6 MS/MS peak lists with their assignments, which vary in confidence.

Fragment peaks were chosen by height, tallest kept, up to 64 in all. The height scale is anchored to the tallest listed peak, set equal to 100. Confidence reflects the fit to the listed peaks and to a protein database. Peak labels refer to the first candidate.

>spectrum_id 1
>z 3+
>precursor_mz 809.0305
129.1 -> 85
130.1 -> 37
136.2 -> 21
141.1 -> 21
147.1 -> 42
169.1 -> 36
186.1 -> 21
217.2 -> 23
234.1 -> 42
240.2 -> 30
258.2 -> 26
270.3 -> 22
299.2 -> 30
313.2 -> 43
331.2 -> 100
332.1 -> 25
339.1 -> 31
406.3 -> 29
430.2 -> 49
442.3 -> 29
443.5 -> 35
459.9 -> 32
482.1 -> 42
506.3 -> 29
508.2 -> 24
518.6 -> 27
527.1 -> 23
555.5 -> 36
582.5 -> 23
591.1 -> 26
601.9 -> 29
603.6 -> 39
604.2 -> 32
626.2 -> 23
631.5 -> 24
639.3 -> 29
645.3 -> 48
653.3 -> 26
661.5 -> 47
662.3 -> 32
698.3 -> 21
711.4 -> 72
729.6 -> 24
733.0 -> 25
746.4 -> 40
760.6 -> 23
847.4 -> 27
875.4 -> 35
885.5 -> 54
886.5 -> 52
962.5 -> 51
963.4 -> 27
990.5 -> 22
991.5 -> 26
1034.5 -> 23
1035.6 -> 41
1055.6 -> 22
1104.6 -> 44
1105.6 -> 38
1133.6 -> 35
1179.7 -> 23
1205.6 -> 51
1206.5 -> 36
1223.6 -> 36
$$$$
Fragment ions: 147.1 = y_1; 234.1 = y_2; 331.2 = y_3; 885.5 = y_8; 661.5 = y_12^2; 258.2 = b_2; 430.2 = b_4; 645.3 = b_7; 746.4 = b_8; 847.4 = b_9; 962.5 = b_10; 1104.6 = b_12; 129.1 = y_1-18; 217.2 = y_2-17; 442.3 = y_4-18; 1034.5 = y_9-18; 1055.6 = y_10-98; 1035.6 = y_22-98^2; 240.2 = b_2-18; 527.1 = y_15^3 or y_9^2; 963.4 = b_10 M+1; 1105.6 = b_12 M+1
Peptide call: KEGDGSATTDAAPATS(ph)PKAEEPSK
ID confidence: 90%
Close rivals: KEGDGSATTDAAPAT(ph)SPKAEEPSK, probability 5%
Formula: C96H158N27O44P

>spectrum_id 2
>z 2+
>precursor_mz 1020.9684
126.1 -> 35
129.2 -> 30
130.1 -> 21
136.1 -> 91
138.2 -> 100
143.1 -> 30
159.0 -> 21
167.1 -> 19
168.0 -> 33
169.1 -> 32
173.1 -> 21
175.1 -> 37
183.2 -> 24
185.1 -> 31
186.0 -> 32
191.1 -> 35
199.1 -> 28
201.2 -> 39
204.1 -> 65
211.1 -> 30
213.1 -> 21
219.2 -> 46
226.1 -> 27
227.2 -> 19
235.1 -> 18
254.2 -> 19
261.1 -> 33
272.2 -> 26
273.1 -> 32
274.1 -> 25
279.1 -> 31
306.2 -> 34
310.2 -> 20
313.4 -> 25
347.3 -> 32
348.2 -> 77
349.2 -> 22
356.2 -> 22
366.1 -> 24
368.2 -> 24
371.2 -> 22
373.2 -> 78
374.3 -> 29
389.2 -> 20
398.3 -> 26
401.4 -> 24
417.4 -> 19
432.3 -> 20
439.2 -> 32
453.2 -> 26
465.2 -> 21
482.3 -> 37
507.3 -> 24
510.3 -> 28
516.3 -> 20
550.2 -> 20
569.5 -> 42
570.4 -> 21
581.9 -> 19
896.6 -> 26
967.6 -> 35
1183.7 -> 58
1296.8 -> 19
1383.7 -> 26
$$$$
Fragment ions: 175.1 = y_1; 373.2 = y_3; 569.5 = y_5; 219.2 = b_2; 348.2 = b_3; 356.2 = y_3-17; 896.6 = y_10-98; 967.6 = y_11-98; 1183.7 = y_13-98; 1296.8 = y_14-98; 1383.7 = y_15-98; 201.2 = b_2-18; 191.1 = a_2; 570.4 = y_5 M+1
Peptide call: SMEVLSITDAGSGGS(ph)PVPTR
ID confidence: 90%
Close rivals: SMEVLSITDAGS(ph)GGSPVPTR, probability 10%
Formula: C81H138N23O34PS

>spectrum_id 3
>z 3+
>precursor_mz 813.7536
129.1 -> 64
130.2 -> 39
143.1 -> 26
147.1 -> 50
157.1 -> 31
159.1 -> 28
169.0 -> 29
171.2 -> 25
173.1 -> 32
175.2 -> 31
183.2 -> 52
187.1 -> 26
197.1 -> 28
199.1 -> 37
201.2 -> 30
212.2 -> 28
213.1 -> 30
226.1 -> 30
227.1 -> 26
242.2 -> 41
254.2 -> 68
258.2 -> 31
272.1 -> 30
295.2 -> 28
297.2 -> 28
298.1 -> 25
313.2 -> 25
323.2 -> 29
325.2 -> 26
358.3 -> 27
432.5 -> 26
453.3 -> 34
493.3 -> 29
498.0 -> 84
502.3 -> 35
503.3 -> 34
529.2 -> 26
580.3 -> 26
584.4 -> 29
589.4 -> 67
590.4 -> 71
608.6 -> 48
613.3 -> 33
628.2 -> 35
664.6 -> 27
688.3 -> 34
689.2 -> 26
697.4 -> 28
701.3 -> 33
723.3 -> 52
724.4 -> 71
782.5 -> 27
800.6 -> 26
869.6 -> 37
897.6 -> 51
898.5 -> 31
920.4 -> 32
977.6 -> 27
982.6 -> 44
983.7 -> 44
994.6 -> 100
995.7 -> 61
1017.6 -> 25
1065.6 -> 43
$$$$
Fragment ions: -
Peptide call: unknown

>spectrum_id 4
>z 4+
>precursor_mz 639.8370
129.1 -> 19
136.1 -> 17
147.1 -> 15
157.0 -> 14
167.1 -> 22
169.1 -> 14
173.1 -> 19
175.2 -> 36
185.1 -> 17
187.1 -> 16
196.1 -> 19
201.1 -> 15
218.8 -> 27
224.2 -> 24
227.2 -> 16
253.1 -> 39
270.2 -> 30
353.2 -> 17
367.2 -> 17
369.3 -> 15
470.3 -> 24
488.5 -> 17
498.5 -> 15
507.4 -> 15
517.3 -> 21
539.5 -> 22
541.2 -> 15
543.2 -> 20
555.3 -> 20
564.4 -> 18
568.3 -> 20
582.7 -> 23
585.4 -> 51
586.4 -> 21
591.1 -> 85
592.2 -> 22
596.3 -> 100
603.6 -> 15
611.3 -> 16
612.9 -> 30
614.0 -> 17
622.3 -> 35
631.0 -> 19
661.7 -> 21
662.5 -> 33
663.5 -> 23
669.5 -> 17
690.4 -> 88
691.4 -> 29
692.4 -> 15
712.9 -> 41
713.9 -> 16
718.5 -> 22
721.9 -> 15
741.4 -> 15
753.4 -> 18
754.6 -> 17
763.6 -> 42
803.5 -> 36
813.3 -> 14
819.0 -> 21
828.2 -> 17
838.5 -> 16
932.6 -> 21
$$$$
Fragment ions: -
Peptide call: no reliable match

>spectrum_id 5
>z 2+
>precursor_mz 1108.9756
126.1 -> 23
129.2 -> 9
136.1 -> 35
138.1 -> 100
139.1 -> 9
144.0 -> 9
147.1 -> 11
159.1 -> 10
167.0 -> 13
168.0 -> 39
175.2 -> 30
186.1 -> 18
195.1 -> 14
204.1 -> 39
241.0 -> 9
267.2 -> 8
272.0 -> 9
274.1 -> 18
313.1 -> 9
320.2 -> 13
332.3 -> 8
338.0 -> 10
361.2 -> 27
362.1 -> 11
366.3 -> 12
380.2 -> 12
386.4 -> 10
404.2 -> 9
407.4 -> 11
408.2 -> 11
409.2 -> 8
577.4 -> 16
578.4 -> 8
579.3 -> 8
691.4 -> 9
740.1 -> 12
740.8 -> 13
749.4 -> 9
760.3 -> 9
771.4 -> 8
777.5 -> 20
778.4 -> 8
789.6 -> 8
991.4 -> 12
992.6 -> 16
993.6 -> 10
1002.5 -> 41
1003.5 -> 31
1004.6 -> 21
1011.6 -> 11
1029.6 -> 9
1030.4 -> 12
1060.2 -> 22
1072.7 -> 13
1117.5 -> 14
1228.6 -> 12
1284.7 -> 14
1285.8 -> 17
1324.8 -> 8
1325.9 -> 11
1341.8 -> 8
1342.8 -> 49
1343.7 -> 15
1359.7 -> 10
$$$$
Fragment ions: -
Peptide call: no confident match

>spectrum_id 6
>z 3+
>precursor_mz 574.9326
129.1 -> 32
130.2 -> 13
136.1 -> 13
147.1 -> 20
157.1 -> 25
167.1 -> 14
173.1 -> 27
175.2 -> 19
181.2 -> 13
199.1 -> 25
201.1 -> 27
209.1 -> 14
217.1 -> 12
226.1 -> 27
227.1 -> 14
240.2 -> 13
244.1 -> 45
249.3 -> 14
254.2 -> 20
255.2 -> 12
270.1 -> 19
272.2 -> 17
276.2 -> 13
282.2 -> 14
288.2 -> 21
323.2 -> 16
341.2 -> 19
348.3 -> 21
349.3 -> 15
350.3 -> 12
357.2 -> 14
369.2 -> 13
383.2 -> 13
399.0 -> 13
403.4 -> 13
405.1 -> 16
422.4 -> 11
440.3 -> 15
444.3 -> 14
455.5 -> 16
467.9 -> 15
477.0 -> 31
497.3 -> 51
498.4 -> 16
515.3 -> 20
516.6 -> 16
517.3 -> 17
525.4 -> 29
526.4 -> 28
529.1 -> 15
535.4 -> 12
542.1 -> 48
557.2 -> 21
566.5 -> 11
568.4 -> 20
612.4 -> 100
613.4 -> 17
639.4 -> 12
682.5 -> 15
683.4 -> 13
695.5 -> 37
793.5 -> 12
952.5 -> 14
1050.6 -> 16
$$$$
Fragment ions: 175.2 = y_1; 272.2 = y_2; 497.3 = y_4; 249.3 = y_4^2; 568.4 = y_5; 639.4 = y_6; 244.1 = b_2; 341.2 = b_3; 525.4 = b_5; 157.1 = y_1-18; 254.2 = y_2-18; 383.2 = y_3-17; 403.4 = y_8-98^2; 226.1 = b_2-18; 542.1 = p-98^3; 498.4 = y_4 M+1
Peptide call: ENPPSPPTS(ph)PAAPQPR
ID confidence: 75%
Close rivals: ENPPS(ph)PPTSPAAPQPR, probability 15%; ENPPSPPT(ph)SPAAPQPR, probability 10%

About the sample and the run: Derived from Mus musculus. Spectra from Orbitrap Fusion Lumos. The fragment scans are low resolution (about ±0.5 m/z).